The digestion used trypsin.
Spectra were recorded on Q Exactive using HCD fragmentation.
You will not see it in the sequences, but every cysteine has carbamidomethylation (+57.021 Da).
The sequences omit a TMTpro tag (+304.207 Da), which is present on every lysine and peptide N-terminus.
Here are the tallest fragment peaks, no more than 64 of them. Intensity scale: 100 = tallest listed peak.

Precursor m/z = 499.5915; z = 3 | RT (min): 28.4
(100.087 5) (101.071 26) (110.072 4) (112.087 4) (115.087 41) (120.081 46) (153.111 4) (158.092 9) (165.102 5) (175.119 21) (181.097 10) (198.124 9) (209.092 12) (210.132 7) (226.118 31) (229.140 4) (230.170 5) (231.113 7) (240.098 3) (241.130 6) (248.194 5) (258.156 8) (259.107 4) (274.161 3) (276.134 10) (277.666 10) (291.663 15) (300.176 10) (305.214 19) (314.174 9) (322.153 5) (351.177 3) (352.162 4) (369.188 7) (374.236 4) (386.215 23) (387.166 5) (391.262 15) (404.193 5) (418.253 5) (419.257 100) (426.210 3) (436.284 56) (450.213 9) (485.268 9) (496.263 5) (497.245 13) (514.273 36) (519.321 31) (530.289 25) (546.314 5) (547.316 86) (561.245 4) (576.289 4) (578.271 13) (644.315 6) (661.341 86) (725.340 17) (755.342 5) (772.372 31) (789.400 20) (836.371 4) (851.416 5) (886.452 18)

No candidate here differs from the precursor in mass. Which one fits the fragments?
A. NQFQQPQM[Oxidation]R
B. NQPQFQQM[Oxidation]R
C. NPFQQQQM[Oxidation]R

B, i.e. NQPQFQQM[Oxidation]R. Ion matches (b and y): 5 for A, 7 for B and 5 for C.

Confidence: 0.99
Annotation: y1 175.119; y2 322.153; y3 450.213; y4 578.271; y5 725.340; b1 419.257; b2 547.316; y1-NH3 158.092; y2-CH4SO 258.156; y3-CH4SO 386.215; y4-CH4SO 514.273; y4-NH3 561.245; y5-CH4SO 661.341; y6-CH4SO 789.400; y6-NH3 836.371; y7-CH4SO 886.452; b2-NH3 530.289; a1 391.262; a2 519.321; internal QFQ 404.193; imm Q 101.071; imm R-NH3 112.087; imm F 120.081; whole tag 305.214